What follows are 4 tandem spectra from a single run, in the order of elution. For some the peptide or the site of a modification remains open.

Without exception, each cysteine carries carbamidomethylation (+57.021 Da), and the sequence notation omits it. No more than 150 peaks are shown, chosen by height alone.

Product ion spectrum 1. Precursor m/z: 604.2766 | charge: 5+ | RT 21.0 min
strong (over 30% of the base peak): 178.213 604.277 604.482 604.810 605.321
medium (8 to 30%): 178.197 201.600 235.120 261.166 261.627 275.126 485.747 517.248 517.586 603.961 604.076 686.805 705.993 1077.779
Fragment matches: 604.277: p^5, 604.482: p^5 M+1
Candidate: SNSIM[Oxidation]DSFCVQQAEDCLNEKSRLNR [0.60]; or none of these [0.40]

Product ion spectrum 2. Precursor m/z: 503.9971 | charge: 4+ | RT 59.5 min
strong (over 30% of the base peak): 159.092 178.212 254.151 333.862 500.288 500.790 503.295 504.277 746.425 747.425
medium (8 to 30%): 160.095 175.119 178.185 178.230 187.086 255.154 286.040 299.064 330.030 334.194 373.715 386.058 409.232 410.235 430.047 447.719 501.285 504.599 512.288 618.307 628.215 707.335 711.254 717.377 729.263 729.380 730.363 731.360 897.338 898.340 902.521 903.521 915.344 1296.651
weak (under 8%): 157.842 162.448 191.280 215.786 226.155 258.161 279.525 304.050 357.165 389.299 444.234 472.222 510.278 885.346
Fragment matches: 746.425: y6, 373.715: y6^2, 902.521: y8 +GV, 500.288: y9^2 +P, 333.862: y9^3, 628.215: b5, 729.263: b6 +T, 915.344: b7 +W, 711.254: b6-H2O, 897.338: b7-H2O, 254.151: int(VPG), 472.222: int(PTCI), 159.092: imm W, 160.095: imm W M+1, 255.154: int(VPG) M+1, 334.194: y9^3 M+1, 500.790: y9^2 M+1, 747.425: y6 M+1, 903.521: y8 M+1
Candidate: CHTDNTWVPGVPTCIKK [0.90]
Calculated mass: 2011.9608 Da; Precursor mass error: -0.7 ppm

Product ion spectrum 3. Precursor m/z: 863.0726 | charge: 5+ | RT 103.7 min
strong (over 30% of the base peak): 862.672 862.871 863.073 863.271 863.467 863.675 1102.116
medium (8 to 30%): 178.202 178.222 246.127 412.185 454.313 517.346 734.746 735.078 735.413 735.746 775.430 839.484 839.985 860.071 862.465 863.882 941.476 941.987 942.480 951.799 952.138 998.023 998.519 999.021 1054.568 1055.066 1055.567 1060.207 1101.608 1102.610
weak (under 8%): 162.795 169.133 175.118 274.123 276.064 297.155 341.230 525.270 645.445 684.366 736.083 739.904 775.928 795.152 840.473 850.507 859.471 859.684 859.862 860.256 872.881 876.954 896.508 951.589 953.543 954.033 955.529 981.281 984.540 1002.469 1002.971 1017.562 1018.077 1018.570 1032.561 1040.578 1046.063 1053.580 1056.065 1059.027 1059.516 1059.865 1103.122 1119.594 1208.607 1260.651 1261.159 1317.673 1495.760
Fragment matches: no assignments
Candidate: unassigned

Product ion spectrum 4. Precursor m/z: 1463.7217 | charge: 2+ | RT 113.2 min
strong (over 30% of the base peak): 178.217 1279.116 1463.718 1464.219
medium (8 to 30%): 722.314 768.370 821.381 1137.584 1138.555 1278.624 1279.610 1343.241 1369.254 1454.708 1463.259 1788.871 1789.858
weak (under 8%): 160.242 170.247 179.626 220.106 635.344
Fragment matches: no assignments
Candidate: not identified

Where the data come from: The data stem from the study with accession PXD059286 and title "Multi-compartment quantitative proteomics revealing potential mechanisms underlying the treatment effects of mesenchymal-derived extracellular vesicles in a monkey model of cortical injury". The sample comes from Macaca mulatta. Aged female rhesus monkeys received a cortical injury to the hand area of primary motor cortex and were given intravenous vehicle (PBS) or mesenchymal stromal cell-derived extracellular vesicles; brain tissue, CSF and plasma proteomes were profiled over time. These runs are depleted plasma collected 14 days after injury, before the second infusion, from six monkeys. The sample: material: depleted plasma; health: cortical injury of primary motor cortex; time: 14 days after injury (before second infusion). Digestion: trypsin. The peptide ions were fragmented by HCD; the mass spectrometer was Orbitrap Fusion Lumos.